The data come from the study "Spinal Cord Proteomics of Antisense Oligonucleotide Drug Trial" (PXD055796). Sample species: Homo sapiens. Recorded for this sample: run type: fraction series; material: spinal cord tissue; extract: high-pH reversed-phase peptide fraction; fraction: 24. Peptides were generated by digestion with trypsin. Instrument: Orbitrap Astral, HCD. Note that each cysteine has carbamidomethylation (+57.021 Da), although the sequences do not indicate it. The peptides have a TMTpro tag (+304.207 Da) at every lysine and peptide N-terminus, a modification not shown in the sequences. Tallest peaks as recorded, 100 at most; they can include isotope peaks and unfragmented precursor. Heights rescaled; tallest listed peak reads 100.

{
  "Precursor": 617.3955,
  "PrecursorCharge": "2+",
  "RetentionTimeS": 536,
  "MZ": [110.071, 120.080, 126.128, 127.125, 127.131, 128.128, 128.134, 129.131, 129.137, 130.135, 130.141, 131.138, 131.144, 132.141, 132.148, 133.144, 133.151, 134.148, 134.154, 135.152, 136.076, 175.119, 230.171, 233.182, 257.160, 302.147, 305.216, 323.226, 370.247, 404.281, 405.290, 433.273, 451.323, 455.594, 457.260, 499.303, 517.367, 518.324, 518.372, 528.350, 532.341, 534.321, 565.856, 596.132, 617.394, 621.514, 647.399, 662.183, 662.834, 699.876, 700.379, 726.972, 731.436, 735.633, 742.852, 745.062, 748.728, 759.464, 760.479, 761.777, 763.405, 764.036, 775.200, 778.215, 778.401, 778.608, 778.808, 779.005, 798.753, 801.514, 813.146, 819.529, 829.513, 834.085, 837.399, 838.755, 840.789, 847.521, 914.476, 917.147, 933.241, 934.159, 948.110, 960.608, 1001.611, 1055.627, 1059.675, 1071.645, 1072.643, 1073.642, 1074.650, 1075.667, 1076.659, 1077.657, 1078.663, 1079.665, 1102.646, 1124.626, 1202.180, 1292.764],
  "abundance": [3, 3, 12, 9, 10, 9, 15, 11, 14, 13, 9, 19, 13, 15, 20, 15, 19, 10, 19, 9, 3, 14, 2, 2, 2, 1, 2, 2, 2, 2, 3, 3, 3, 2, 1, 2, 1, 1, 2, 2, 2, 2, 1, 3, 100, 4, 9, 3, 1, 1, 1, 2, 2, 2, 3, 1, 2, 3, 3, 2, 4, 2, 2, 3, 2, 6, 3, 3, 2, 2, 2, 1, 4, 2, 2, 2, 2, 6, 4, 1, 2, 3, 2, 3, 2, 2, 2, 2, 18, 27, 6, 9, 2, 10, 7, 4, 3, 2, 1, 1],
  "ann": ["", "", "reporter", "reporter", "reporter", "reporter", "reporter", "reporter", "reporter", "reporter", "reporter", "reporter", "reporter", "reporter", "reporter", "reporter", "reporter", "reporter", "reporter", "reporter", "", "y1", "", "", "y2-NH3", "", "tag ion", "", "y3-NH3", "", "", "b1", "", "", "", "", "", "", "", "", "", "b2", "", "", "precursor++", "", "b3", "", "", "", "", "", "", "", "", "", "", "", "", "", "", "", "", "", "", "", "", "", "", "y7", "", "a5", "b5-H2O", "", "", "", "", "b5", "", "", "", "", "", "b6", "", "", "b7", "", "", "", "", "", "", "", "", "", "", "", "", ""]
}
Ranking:
* QTLLSLVR (very strong)
Modified residues: only the fixed ones; Molecular formula: C49[13C]7H101N13[15N]2O15; Calculated mass: 1232.7777 Da; Error: -1.0 ppm; Matched intensity: 65%; Bond coverage: 6 of 7; Protein match: Hypoxanthine-guanine phosphoribosyltransferase (HPRT1, P00492); Position in protein: 144-151; Neutral mass: 1232.776 Da